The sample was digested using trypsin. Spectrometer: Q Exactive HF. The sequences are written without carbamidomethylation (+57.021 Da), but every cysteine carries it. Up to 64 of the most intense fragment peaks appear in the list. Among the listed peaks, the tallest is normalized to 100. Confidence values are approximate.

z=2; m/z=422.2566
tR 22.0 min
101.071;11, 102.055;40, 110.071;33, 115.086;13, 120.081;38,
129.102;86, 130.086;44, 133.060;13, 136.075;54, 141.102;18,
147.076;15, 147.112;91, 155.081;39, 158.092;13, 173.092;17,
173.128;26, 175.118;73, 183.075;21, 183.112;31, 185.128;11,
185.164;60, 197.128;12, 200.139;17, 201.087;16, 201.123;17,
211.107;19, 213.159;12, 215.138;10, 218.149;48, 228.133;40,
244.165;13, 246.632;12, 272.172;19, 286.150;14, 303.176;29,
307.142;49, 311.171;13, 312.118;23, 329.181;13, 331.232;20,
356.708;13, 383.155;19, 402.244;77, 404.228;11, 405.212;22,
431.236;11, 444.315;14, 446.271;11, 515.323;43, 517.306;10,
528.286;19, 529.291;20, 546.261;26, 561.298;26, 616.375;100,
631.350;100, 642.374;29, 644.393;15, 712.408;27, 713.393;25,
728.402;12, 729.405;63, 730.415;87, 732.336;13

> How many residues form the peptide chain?
7 residues long.

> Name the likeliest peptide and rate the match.
LNTLVQR [99%]

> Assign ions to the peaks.
101.071 immonium Q, 158.092 y1-NH3, 175.118 y1, 200.139 a2, 211.107 b2-NH3, 228.133 b2, 286.150 y2-NH3, 303.176 y2, 311.171 b3-H2O, 329.181 b3, 356.708 y6-H2O 2+, 402.244 y3, 515.323 y4, 616.375 y5, 712.408 y6-H2O, 713.393 y6-NH3, 730.415 y6

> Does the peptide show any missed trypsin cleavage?
None were missed.

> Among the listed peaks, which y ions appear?
y1, y2, y3, y4, y5 and y6.

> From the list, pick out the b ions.
b2 and b3.

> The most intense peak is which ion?
m/z 616.375 is labelled y5, which refers to the last 5 residues (TLVQR), charge 1+.